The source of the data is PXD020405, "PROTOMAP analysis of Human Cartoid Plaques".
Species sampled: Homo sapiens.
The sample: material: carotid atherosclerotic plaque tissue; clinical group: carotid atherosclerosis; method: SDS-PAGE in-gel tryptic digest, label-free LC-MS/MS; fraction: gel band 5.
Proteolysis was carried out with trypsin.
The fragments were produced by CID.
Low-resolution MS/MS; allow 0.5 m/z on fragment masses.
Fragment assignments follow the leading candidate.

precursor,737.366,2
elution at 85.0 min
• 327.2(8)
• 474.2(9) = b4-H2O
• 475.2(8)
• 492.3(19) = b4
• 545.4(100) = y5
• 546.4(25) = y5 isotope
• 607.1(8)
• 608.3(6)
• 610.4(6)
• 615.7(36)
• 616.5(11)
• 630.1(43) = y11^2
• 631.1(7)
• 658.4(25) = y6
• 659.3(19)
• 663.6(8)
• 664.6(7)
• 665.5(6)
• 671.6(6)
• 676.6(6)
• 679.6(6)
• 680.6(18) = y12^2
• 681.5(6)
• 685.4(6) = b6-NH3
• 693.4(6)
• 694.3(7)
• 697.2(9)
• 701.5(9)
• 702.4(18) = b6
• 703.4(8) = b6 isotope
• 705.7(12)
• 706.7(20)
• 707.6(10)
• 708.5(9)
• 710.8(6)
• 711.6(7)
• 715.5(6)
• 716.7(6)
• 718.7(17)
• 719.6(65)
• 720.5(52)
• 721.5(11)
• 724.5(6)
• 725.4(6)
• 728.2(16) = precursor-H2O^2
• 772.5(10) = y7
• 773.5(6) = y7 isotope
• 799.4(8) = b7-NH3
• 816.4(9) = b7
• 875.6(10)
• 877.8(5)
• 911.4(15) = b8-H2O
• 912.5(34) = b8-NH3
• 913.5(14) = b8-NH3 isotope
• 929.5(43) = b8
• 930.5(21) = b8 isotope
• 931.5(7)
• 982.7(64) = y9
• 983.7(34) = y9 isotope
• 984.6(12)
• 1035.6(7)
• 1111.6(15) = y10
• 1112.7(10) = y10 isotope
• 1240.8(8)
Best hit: NTM(ox)EPLNIPDVSK (99%)
Modified residues: oxidation on M3 | Molecular formula: C62H104N16O23S | Calculated monoisotopic mass: 1472.7181 Da | Intensity explained: 55% | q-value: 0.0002 | Source protein: cGMP-specific 3',5'-cyclic phosphodiesterase (PDE5A, O76074) | Residues: 417-429 | Measured neutral mass: 1472.717 Da